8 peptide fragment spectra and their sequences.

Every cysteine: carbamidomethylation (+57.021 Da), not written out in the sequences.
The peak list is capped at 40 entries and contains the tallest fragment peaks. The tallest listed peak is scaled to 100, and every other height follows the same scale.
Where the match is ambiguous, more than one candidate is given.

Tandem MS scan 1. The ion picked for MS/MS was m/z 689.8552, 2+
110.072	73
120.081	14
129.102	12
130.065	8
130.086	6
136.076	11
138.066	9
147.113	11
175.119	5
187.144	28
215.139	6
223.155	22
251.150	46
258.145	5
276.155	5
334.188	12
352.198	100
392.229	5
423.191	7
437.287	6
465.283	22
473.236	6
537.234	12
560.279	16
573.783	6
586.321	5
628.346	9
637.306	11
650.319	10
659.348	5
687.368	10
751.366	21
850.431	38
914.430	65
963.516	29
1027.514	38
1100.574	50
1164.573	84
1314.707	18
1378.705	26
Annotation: y1 +K at 147.113; y2 +E at 276.155; y3 +M(ox) at 423.191; y4 +N at 537.234; y5 +L at 650.319; y6 +T at 751.366; y7 +Y at 914.430; y8 +L at 1027.514; y9 +H at 1164.573; b2 +TL at 215.139; b3 +H at 352.198; b4 +L at 465.283; b5 +Y at 628.346; y1-H2O at 129.102; y1-NH3 at 130.086; y2-H2O at 258.145; y4-CH4SO at 473.236; y5-CH4SO at 586.321; y6-CH4SO at 687.368; y7-CH4SO at 850.431; y8-CH4SO at 963.516; y9-CH4SO at 1100.574; y9-H2O 2+ at 573.783; b3-H2O at 334.188; a2 at 187.144; a4 at 437.287; precursor at 1378.705; int LH-CO at 223.155; int LH at 251.150; H immonium at 110.072; Y immonium at 136.076
Best hit: TLHLYTLNM(ox)EK [0.99]
Precursor mass error: -0.3 ppm; Residues the ladder does not order: T1-L2

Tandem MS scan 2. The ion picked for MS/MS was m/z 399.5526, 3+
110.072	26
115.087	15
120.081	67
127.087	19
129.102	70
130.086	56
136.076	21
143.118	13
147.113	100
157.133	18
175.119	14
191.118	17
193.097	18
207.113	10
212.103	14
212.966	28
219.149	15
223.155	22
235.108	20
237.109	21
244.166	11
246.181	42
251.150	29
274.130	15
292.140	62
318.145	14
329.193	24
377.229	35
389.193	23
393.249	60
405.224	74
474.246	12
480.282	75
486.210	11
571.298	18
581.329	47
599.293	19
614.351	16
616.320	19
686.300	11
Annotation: y1 +K at 147.113; y2 +V at 246.181; y3 +F at 393.249; y4 +S at 480.282; y5 +T at 581.329; b3 +GPH at 292.140; b4 +I at 405.224; b6 +PN at 616.320; y1-H2O at 129.102; y1-NH3 at 130.086; b3-H2O at 274.130; b6-NH3 at 599.293; a2 at 127.087; a4 at 377.229; int SF-CO at 207.113; int PN at 212.103; int HI-CO at 223.155; int SF at 235.108; int HI at 251.150; H immonium at 110.072; F immonium at 120.081
Best hit: GPHIPNTSFVK [0.99]
Precursor mass error: +0.8 ppm; Residues the ladder does not order: G1-H3, P5-N6

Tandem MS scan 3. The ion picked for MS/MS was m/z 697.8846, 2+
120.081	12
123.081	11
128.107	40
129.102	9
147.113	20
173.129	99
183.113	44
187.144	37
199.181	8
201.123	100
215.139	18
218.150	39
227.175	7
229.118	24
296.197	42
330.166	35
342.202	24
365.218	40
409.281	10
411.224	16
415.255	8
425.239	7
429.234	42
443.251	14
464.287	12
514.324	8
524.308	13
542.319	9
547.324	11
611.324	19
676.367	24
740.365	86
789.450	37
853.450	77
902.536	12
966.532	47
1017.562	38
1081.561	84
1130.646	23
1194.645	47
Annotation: y1 +K at 147.113; y2 +A at 218.150; y3 +F at 365.218; y4 +V at 464.287; y5 +M(ox) at 611.324; y6 +E at 740.365; y7 +I at 853.450; y8 +L at 966.532; y9 +D at 1081.561; y10 +L at 1194.645; b2 +VT at 201.123; b4 +LD at 429.234; b5 +L at 542.319; y1-H2O at 129.102; y5-CH4SO at 547.324; y6-CH4SO at 676.367; y7-CH4SO at 789.450; y8-CH4SO at 902.536; y9-CH4SO at 1017.562; y10-CH4SO at 1130.646; b2-H2O at 183.113; b3-H2O at 296.197; b4-H2O at 411.224; b5-H2O at 524.308; a2 at 173.129; a5 at 514.324; int TL-CO at 187.144; int LI-CO at 199.181; int TL at 215.139; int LI at 227.175; int LD at 229.118; int TLD at 330.166; int LDL at 342.202; int TLDL at 443.251; F immonium at 120.081
Best hit: VTLDLIEM(ox)VFAK [0.99]
Precursor mass error: +1.4 ppm; Residues the ladder does not order: V1-T2

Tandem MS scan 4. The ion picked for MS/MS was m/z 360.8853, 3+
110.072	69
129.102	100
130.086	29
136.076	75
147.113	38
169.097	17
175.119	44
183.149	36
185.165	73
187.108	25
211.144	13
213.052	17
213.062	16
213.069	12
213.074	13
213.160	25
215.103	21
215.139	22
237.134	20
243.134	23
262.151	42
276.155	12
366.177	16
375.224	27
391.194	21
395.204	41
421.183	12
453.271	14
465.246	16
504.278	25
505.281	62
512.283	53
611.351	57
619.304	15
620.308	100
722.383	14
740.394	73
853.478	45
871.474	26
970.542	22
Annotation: y1 +K at 147.113; y2 +E at 276.155; y3 +V at 375.224; y4 +H at 512.283; y5 +V at 611.351; y6 +E at 740.394; y7 +L at 853.478; y1-H2O at 129.102; y1-NH3 at 130.086; y6-H2O at 722.383; b2-NH3 at 211.144; b4-NH3 at 453.271; int EVH at 366.177; int EVHV at 465.246; H immonium at 110.072
Best hit: KVLEVHVEK [0.99]
Precursor mass error: +0.2 ppm; Residues the ladder does not order: K1-V2

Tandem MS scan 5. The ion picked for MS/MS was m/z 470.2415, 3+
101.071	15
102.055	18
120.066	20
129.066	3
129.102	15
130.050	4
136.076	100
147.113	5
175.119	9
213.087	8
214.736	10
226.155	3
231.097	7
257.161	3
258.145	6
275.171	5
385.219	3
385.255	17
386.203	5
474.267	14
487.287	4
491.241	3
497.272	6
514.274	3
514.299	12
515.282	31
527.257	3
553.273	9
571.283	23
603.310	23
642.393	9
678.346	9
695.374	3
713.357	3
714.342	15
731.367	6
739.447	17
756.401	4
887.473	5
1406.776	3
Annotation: y1 +K at 147.113; y2 +Q at 275.171; y4 +AQ at 474.267; y5 +E at 603.310; y6 +Q at 731.367; b5 at 515.282; b5 2+ at 258.145; b6 +Y at 678.346; y1-H2O at 129.102; y2-H2O at 257.161; y3-H2O at 385.219; y3-NH3 at 386.203; y6-H2O at 713.357; y6-NH3 at 714.342; b5-H2O at 497.272; a5 at 487.287; Q immonium at 101.071; E immonium at 102.055; Y immonium at 136.076
Best hit: KLDSAYQEAQQK [0.99]
Precursor mass error: +2.3 ppm; Residues the ladder does not order: K1-A5, A9-Q10

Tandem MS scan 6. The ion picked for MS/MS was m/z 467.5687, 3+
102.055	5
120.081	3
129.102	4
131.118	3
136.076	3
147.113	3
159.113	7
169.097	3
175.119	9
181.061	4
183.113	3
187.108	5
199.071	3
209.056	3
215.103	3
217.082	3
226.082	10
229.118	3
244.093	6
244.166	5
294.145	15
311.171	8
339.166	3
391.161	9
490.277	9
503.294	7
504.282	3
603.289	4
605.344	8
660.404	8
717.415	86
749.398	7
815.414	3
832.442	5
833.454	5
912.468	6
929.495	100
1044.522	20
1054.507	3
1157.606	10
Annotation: y1 +R at 175.119; y4 +PFA at 490.277; y6 +AR at 717.415; y7 +D at 832.442; y8 +P at 929.495; y9 +D at 1044.522; y10 +I at 1157.606; b2 +EN at 244.093; y7-NH3 at 815.414; y8-NH3 at 912.468; b2-H2O at 226.082; b3-H2O at 339.166; a1 at 102.055; int ID at 229.118; F immonium at 120.081
Best hit: ENIDPDARPFAR [0.99]
Precursor mass error: -0.1 ppm; Residues the ladder does not order: E1-N2, A7-R8, P9-A11

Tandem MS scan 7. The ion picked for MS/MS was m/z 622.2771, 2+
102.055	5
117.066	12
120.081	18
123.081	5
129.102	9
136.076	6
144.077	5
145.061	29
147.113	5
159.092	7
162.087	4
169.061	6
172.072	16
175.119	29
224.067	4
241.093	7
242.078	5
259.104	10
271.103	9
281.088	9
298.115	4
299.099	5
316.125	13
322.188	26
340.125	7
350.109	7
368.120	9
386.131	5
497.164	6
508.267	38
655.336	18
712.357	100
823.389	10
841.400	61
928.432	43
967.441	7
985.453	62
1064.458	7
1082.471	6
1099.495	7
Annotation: y1 +R at 175.119; y2 +F at 322.188; y3 +W at 508.267; y4 +F at 655.336; y5 +G at 712.357; y6 +E at 841.400; y7 +S at 928.432; y8 +G at 985.453; y9 +N at 1099.495; b2 +SG at 145.061; b3 +N at 259.104; b4 +G at 316.125; y6-H2O at 823.389; y8-H2O at 967.441; y9-NH3 at 1082.471; b3-H2O at 241.093; b3-NH3 at 242.078; b4-H2O at 298.115; b4-NH3 at 299.099; b5-NH3 at 386.131; a2 at 117.066; int GN-CO at 144.077; int GN at 172.072; E immonium at 102.055; F immonium at 120.081; W immonium at 159.092
Best hit: SGNGSEGFWFR [0.99]
Precursor mass error: -1.7 ppm; Residues the ladder does not order: S1-G2

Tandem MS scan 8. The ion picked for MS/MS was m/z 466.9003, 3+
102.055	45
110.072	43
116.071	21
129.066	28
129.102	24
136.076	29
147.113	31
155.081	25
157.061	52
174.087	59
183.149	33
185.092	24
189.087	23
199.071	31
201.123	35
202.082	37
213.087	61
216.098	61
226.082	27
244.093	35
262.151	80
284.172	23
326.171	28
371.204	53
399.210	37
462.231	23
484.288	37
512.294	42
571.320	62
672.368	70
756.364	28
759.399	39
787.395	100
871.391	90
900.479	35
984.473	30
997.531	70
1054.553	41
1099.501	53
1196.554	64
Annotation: y1 +K at 147.113; y2 +H at 284.172; y3 +S at 371.204; y4 +I at 484.288; y5 +S at 571.320; y6 +T at 672.368; y7 +D at 787.395; y8 +L at 900.479; y9 +P at 997.531; y10 +G at 1054.553; b2 +NE at 244.093; y1-H2O at 129.102; b2-H2O at 226.082; a2 at 216.098; int PLD at 326.171; E immonium at 102.055; H immonium at 110.072
Best hit: NETGPLDTSISHK [0.99]
Precursor mass error: +0.3 ppm; Residues the ladder does not order: N1-E2

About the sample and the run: The sample analysed here came from Nicotiana benthamiana. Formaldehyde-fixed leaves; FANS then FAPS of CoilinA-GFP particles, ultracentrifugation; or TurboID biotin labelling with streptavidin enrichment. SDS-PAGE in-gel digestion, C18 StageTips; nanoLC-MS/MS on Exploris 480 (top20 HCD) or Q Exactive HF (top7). Digestion: trypsin. Fragment m/z values are singly charged equivalents where a charge could be assigned, and as recorded otherwise.